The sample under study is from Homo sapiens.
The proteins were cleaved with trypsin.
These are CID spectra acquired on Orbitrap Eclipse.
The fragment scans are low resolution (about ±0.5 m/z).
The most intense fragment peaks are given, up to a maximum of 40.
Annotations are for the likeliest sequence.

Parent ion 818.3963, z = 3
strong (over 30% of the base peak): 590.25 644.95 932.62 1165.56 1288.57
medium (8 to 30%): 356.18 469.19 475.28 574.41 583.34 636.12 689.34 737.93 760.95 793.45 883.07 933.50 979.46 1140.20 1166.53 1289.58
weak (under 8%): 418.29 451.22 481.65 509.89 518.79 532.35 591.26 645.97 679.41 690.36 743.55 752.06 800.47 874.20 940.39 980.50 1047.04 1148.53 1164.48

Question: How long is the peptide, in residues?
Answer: 18 residues in total.

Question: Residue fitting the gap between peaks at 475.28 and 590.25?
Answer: The two peaks differ by 114.97; this matches aspartate (D), residue mass 115.03.

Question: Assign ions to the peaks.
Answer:
y3	475.28
y4	590.25
y5	689.34
y10	1288.57
y10++	644.95
y12++	737.93
b1	418.29
b2	532.35
b3	679.41
b4	793.45
b6	979.46
b7++	518.79
b8	1165.56
b8++	583.34
b11++	760.95
b13++	883.07
b14++	932.62
b16++	1047.04
b17++	1140.20
b8-NH3	1148.53
b11-H2O++	752.06
y4 iso1	591.26
y5 iso1	690.36
b6 iso1	980.50
b8 iso1	1166.53
y10 iso1	1289.58

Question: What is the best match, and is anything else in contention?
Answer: {"[+304.2071]-LNFNGEGEPEELMVDNWR": "firm"}

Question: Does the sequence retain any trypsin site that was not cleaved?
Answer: None present.

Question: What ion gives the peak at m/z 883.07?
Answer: m/z 883.07, ion b13++, the first 13 residues (LNFNGEGEPEELM), charge 2+.